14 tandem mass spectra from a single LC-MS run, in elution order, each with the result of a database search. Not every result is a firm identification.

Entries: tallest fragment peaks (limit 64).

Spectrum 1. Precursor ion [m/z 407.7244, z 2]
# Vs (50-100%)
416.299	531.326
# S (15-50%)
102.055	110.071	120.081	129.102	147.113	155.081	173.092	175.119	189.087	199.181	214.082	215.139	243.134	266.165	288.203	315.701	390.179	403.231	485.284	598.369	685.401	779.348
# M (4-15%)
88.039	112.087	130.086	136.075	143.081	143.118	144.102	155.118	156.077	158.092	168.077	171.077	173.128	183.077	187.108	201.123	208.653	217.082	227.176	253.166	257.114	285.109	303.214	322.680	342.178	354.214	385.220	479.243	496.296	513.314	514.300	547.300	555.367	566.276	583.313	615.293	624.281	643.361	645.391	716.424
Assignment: TNVPDIR, probability 0.65; or VPASGDLR, probability 0.10
The fragments do not clearly separate these candidates.
Marked peaks under the best match:
88.04  imm(D)
112.09  imm(R-NH3)
158.09  y1-NH3
175.12  y1
288.20  y2
385.22  y3-H2O
403.23  y3

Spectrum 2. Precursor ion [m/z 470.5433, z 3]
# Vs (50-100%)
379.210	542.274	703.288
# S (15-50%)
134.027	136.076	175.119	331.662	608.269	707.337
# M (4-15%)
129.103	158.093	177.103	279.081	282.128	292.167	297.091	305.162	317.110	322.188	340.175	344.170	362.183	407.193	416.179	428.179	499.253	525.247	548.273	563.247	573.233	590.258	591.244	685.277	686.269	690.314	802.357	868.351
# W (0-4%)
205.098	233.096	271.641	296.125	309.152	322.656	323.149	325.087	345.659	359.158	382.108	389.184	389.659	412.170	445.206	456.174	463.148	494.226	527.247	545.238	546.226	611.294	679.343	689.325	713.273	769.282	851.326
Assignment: YKDSNVC[+58.0055]YGFR, probability 0.90
Marked peaks:
136.08  imm(Y)
158.09  y1-NH3
175.12  y1
177.10  internal-GF-CO
205.10  internal-GF
271.64  y4++
292.17  b2
296.13  b5-NH3++
297.09  internal-C[+58.0055]Y-CO
305.16  y2-NH3
317.11  internal-DSN
322.19  y2
325.09  internal-C[+58.0055]Y
345.66  b6-NH3++
362.18  y3-NH3
379.21  y3
382.11  internal-C[+58.0055]YG
389.18  b3-H2O
407.19  b3
416.18  internal-DSNV
445.21  internal-KDSN
494.23  b4
525.25  y4-NH3
542.27  y4
590.26  b5-H2O
591.24  b5-NH3
608.27  b5
679.34  a6
689.33  b6-H2O
690.31  b6-NH3
703.29  y5
707.34  b6
802.36  y6
851.33  b7-NH3
868.35  b7

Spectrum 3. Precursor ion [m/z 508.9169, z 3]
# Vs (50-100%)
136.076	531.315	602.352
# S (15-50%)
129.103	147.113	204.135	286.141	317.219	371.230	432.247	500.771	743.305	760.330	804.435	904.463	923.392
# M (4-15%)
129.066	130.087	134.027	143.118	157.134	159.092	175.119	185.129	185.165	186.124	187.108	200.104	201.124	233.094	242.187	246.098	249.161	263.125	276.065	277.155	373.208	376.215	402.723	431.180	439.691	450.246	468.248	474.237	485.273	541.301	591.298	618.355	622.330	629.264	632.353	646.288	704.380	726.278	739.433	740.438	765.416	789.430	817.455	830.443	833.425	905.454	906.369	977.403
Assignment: KLENC[+58.0055]NYAVDLGK, probability 0.90
Marked peaks:
129.10  y1-H2O
130.09  y1-NH3
136.08  imm(Y)
147.11  y1
186.12  y2-H2O
187.11  y2-NH3
204.14  y2
242.19  b2
276.07  internal-NC[+58.0055]
286.14  internal-AVD
317.22  y3
371.23  b3
432.25  y4
468.25  b4-NH3
485.27  b4
531.32  y5
602.35  y6
629.26  b5-NH3
646.29  b5
743.31  b6-NH3
760.33  b6
765.42  y7
906.37  b7-NH3
923.39  b7
977.40  b8-NH3
Likely co-fragmented peptide: IAELLEDSK, 2+, precursor 509.28. Ions: b2 185.13, y5 591.30, y6 704.38, y7 833.43, y8 904.46

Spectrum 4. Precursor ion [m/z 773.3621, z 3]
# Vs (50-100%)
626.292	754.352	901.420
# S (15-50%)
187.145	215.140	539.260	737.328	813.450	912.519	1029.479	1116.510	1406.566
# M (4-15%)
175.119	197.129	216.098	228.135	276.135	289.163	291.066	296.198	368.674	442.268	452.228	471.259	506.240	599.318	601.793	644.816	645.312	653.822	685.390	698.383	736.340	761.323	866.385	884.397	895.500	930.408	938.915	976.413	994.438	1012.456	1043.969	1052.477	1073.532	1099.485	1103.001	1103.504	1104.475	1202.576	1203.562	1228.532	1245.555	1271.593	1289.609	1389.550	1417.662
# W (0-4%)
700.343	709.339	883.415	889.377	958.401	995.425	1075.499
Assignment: LTVQKDQVC[+58.0055]ESQFQSSYNR, probability 0.90
Marked peaks:
175.12  y1
187.15  a2
197.13  b2-H2O
215.14  b2
216.10  internal-SQ
228.14  internal-VQ
276.14  internal-QF
289.16  y2
291.07  internal-C[+58.0055]E
296.20  b3-H2O
368.67  y6-H2O++
442.27  b4
452.23  y3
471.26  internal-VQKD
506.24  y8-H2O++
539.26  y4
601.79  b10++
626.29  y5
645.31  b11++
685.39  b6
709.34  b12++
736.34  y6-H2O
737.33  y6-NH3
754.35  y6
813.45  b7
883.42  y7-H2O
884.40  y7-NH3
895.50  b8-NH3
901.42  y7
912.52  b8
930.41  y15-NH3++
938.92  y15++
994.44  y16-NH3++
1012.46  y8-NH3
1029.48  y8
1043.97  y17-NH3++
1052.48  y17++
1073.53  b9
1099.49  y9-NH3
1103.00  y18++
1103.50  y18++ M+1
1116.51  y9
1202.58  b10
1203.56  b10 M+1
1228.53  y10-NH3
1245.56  y10
1271.59  b11-H2O
1289.61  b11
1389.55  y11-NH3
1406.57  y11
1417.66  b12

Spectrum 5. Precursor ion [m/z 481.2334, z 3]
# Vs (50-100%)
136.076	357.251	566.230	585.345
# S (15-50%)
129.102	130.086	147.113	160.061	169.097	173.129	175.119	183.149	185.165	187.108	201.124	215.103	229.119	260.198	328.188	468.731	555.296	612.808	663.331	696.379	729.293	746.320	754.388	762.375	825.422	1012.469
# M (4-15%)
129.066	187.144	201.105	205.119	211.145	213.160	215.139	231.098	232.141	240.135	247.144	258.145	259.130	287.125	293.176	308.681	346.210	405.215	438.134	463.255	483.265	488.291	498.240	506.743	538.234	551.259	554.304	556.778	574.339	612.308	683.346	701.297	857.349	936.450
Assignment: KEC[+58.0055]FYQPMPLK, probability 0.90
Marked peaks:
129.10  y1-H2O
130.09  y1-NH3
136.08  imm(Y)
147.11  y1
240.14  b2-H2O
258.15  b2
260.20  y2
293.18  y5++
357.25  y3
438.13  internal-EC[+58.0055]F
488.29  y4
538.23  a4
566.23  b4
585.35  y5
696.38  y6-NH3
701.30  a5
729.29  b5
857.35  b6

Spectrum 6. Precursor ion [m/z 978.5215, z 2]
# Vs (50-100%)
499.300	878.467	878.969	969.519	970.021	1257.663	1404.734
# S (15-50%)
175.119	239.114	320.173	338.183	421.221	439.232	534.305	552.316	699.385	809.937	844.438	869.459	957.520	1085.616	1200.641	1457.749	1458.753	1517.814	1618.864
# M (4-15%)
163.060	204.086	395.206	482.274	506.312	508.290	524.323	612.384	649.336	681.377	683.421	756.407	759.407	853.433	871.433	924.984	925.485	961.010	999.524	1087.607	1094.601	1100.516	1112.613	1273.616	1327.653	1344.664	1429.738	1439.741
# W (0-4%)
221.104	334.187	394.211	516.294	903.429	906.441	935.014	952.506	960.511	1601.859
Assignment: SLHTLFGDKLC[+58.0055]AIPNLR, probability 0.90
Marked peaks:
175.12  y1
221.10  internal-HT-H2O
239.11  internal-HT
320.17  b3-H2O
338.18  b3
421.22  b4-H2O
439.23  b4
482.27  y4-NH3
499.30  y4
524.32  a5
534.31  b5-H2O
552.32  b5
612.38  y5
681.38  b6-H2O
683.42  y6
699.39  b6
756.41  b7
759.41  y13++
809.94  y14++
844.44  y7
869.46  y15-H2O++
871.43  b8
878.47  y15++
878.97  y15++ M+1
935.01  y16++
957.52  y8
969.52  prec-H2O++
970.02  prec-H2O++ M+1
999.52  b9
1085.62  y9
1094.60  b10-H2O
1112.61  b10
1200.64  y10
1257.66  y11
1273.62  b11
1344.66  b12
1404.73  y12
1429.74  a13
1439.74  b13-H2O
1457.75  b13
1458.75  b13 M+1
1517.81  y13
1618.86  y14

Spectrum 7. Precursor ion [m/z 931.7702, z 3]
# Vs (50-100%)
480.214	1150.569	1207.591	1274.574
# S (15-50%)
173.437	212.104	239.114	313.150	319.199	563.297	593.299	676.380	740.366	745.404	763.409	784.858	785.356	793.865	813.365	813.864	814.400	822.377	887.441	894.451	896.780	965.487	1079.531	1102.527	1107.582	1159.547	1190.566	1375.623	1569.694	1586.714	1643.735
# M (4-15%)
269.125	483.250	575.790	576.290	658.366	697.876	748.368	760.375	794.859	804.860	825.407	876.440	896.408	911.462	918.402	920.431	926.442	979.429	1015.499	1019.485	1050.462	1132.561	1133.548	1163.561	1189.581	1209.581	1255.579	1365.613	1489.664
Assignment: not identified

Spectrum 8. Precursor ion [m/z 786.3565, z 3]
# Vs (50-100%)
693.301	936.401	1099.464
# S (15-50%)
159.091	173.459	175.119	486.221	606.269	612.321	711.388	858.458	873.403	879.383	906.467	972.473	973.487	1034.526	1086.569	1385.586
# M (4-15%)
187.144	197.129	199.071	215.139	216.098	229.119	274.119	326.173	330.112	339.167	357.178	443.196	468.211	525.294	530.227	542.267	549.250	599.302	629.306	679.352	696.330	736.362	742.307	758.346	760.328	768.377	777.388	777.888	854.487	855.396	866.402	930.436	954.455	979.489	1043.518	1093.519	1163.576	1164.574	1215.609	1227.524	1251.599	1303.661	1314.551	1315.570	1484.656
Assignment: LTESPC[+58.0055]ALVASQYGWSGNMER, probability 0.90
Marked peaks:
159.09  imm(W)
175.12  y1
187.14  a2
197.13  b2-H2O
215.14  b2
216.10  internal-SQ
274.12  internal-WS
326.17  b3-H2O
330.11  internal-PC[+58.0055]A
443.20  internal-PC[+58.0055]AL
542.27  internal-PC[+58.0055]ALV
549.25  y4
606.27  y5
693.30  y6
742.31  b7-H2O
760.33  b7
855.40  b8-H2O
873.40  b8
879.38  y7
936.40  y8
954.46  b9-H2O
972.47  b9
1043.52  b10
1099.46  y9
1227.52  y10
1314.55  y11
1315.57  y11 M+1
1385.59  y12
1484.66  y13

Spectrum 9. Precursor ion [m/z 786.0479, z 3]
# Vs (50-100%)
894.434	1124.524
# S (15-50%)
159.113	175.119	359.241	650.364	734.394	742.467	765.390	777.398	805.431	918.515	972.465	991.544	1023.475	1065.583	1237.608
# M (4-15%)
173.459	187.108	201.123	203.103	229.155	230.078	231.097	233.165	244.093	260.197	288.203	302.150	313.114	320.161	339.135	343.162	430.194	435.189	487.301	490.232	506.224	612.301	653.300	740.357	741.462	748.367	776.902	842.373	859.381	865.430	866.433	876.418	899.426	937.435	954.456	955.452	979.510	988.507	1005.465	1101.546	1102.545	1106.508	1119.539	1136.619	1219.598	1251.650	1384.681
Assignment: unassigned

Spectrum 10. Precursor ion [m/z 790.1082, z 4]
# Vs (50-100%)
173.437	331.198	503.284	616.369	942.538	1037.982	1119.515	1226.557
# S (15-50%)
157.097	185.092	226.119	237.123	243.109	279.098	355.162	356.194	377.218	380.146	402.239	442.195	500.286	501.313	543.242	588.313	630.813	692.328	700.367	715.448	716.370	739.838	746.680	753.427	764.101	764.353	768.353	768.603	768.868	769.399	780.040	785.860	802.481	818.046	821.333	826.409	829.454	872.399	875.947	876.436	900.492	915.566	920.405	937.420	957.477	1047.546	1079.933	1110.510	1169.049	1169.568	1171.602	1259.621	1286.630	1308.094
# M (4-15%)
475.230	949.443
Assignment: SPQETYDVYC[+58.0055]YVDHLDGDVFHITAPSK, probability 0.90
Marked peaks:
157.10  a2
185.09  b2
226.12  internal-PQ
279.10  internal-YD
331.20  y3
355.16  internal-PQE
377.22  y7++
380.15  internal-TYD
402.24  y4
442.20  b4
500.29  y9++
503.28  y5
543.24  b5
616.37  y6
692.33  y18+++
700.37  y13++
746.68  y19+++
753.43  y7
768.35  y26++++
768.60  y26++++ M+1
785.86  prec-NH3++++
818.05  y21+++
821.33  b7
826.41  y15++
872.40  y22+++
875.95  y16++
876.44  y16++ M+1
900.49  y8
920.41  b8
957.48  y17++
1037.98  y18++
1079.93  b18++
1110.51  y19-H2O++
1119.52  y19++
1169.05  y20++
1169.57  y20++ M+1
1226.56  y21++
1286.63  y12
1308.09  y22++

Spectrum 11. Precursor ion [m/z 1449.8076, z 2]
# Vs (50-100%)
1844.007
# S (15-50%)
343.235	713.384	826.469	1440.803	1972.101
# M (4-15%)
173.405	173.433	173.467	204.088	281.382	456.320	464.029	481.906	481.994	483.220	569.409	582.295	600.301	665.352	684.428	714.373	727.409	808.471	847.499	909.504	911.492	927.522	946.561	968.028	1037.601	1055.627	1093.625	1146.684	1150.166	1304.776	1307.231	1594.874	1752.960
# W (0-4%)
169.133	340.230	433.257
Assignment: AVDQSVLLTKPEAELSASLVYDLLPVK, probability 0.99
Monoisotopic mass: 2897.6001 Da
Bond coverage: 14 of 26
Marked peaks:
343.24  y3
456.32  y4
483.22  b5-H2O
569.41  y5
582.30  b6-H2O
600.30  b6
684.43  y6
713.38  b7
808.47  b8-H2O
826.47  b8
847.50  y7
909.50  b9-H2O
911.49  b18-H2O++
927.52  b9
946.56  y8
968.03  b19-H2O++
1037.60  b10-H2O
1055.63  b10
1093.63  y20++
1146.68  y10
1150.17  y21++
1304.78  y12
1307.23  y24++
1440.80  prec-H2O++
1594.87  b15
1752.96  b17
1844.01  y17
1972.10  y18

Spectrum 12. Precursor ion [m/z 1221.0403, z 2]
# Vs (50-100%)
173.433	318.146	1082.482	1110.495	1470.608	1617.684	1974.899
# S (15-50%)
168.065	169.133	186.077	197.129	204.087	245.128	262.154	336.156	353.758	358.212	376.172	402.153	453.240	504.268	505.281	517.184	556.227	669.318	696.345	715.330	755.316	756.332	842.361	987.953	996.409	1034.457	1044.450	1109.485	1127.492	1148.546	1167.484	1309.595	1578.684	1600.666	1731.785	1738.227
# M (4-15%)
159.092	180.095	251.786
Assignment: FSTMPFLFC[+58.0055]NINNVC[+58.0055]NFASR, probability 0.90
Marked peaks:
245.13  y2-NH3
262.15  y2
318.15  b3-H2O
336.16  b3
358.21  internal-PFL
376.17  internal-MPF
505.28  internal-PFLF
755.32  y6
756.33  y6 M+1
987.95  y16++
1044.45  y17-H2O++
1082.48  y9
1309.60  y11
1470.61  y12
1600.67  y13-NH3
1617.68  y13
1974.90  y16

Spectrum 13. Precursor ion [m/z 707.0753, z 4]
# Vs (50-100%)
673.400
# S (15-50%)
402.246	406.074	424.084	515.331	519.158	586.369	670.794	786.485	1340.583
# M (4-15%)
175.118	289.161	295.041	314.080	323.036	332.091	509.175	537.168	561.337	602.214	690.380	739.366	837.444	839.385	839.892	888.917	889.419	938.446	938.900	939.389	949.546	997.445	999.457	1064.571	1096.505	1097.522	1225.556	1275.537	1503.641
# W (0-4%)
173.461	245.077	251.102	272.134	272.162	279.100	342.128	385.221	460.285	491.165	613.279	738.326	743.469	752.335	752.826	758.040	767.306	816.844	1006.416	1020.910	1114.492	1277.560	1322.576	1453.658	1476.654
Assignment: C[+58.0055]C[+58.0055]TLPEDQRLPC[+58.0055]VEDYLSAILNR, probability 0.90
Marked peaks:
175.12  y1
245.08  internal-ED
251.10  internal-DY-CO
272.13  y2-NH3
272.16  internal-LSA
279.10  internal-DY
289.16  y2
295.04  a2
323.04  b2
342.13  internal-PED
385.22  y3-NH3
402.25  y3
406.07  b3-H2O
424.08  b3
509.18  a4
515.33  y4
519.16  b4-H2O
537.17  b4
586.37  y5
602.21  internal-PC[+58.0055]VED
673.40  y6
739.37  internal-PEDQRL
767.31  b12++
786.49  y7
816.84  b13++
949.55  y8
1064.57  y9
1275.54  b10

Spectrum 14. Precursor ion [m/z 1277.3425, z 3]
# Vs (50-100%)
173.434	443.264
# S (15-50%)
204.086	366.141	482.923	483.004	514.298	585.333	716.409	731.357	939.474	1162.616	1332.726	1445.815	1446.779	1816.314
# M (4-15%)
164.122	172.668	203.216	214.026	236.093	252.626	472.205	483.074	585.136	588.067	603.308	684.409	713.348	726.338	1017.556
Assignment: SVTSDLQPYLQTLPVTAEIDNVLGIDYSLVAAPQAK, probability 0.90
Monoisotopic mass: 3829.0037 Da
Bond coverage: 10 of 35
Marked peaks:
443.26  y4
472.21  b5-H2O
514.30  y5
585.33  y6
603.31  b6
684.41  y7
713.35  b7-H2O
716.41  internal-PYLQTL
731.36  b7
1162.62  y11
1332.73  y13
1445.82  y14
1446.78  b13

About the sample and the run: The sample was sourced from Mus musculus. Recorded for this sample: material: placental extracellular vesicles; time: embryonic day 10.5; extract: size exclusion chromatography EVs, gel band. The enzyme used for digestion was trypsin. Data were collected on Orbitrap Fusion.